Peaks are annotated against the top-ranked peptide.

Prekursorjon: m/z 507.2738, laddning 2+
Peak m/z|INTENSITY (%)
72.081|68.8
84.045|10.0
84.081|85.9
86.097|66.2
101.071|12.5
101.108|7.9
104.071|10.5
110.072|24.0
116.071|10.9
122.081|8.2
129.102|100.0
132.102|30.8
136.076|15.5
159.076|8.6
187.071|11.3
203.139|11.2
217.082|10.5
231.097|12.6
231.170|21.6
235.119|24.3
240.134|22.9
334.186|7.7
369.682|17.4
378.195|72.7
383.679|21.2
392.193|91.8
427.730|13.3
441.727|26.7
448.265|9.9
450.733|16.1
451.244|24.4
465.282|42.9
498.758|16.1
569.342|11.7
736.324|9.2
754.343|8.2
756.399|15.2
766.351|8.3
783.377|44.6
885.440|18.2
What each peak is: 132.102: y1+, 231.170: y2+, 465.282: y4+, 756.399: y6+, 885.440: y7+, 783.377: b6+, 392.193: b6++, 441.727: b7++, 240.134: b2-H2O+, 766.351: b6-NH3+, 383.679: b6-NH3++, 101.108: a1+, 498.758: p-NH3++, 235.119: int PH, 334.186: int PHV, 72.081: Imm-V, 84.045: Imm-E-H2O, 84.081: Imm-K-NH3, 86.097: Imm-L/I, 101.071: Imm-Q, 110.072: Imm-H, 136.076: Imm-Y
Peptide call: KEYQPHVI - confident, 99%
Mods: none; Molecular formula: C47H72N12O13; Monoisotopic mass: 1012.5342 Da; Error: -1.1 ppm; Matched intensity: 65%; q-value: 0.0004; Taxon: Homo sapiens; Neutral mass: 1012.533 Da; Order not fixed by the main ion series: Y3-Q4, P5-H6

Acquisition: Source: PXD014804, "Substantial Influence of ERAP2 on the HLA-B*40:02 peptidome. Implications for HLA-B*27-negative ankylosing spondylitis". The sample under study is from Homo sapiens. The sample: strain: HMy2.C1R transfected with HLA-B*40:02; material: B lymphoblastoid cells; extract: HLA class I-bound peptides (W6/32 immunoaffinity, acid elution). The peptides were analyzed without enzymatic digestion. Setup: Q Exactive, HCD.